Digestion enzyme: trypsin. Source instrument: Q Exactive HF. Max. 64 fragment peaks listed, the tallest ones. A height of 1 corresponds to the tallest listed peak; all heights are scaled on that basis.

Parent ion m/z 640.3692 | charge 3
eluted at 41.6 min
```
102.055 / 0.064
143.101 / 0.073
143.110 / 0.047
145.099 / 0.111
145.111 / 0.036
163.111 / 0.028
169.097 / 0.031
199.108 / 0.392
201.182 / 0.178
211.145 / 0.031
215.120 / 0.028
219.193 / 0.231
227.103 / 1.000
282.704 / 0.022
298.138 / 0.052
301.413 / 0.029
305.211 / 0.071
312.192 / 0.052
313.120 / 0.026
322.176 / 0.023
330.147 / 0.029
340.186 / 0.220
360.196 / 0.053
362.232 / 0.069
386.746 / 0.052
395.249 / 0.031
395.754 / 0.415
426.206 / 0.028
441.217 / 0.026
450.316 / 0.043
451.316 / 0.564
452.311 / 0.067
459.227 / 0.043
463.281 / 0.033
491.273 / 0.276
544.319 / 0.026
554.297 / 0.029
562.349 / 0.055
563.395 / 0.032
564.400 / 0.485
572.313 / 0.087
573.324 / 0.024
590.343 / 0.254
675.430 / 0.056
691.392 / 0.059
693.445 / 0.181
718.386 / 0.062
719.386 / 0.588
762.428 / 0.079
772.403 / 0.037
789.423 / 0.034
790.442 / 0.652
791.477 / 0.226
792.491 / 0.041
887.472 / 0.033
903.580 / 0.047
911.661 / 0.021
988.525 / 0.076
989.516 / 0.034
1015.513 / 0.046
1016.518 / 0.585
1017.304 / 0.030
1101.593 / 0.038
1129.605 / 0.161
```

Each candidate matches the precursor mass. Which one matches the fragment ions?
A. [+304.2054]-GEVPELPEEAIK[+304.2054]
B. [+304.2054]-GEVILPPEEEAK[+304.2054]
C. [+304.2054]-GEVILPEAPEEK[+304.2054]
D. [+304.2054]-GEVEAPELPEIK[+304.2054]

(D)

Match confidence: almost certain
Fragment matches:
451.316 → y1 +K[+304.2054]
564.400 → y2 +I
282.704 → y2(2+)
693.445 → y3 +E
395.754 → y4(2+) +P
903.580 → y5 +L
362.232 → b1 +[+304.2054]-G
491.273 → b2 +E
590.343 → b3 +V
719.386 → b4 +E
887.472 → b6 +AP
1016.518 → b7 +E
1129.605 → b8 +L
675.430 → y3-H2O
386.746 → y4-H2O(2+)
772.403 → b5-H2O
463.281 → a2
562.349 → a3
691.392 → a4
988.525 → a7
169.097 → internal-AP
199.108 → internal-PE-CO
211.145 → internal-LP
227.103 → internal-PE
298.138 → internal-EAP
322.176 → internal-PEL-H2O
340.186 → internal-PEL
102.055 → imm. E
305.211 → cleaved tag